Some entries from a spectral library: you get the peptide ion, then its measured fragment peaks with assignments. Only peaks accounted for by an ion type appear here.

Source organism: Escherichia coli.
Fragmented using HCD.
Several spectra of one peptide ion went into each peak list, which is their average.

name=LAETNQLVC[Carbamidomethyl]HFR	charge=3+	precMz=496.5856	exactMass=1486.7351
110.072(448) = immonium H;120.081(710) = immonium F;157.133(999) = a2+;175.119(359) = y1+;185.128(484) = b2+;286.175(129) = a3+
322.186(93) = y2+;344.156(79) = int TNQ;459.243(98) = y3+;619.274(282) = y4+;718.343(263) = y5+;831.425(151) = y6+
//
Match confidence: firm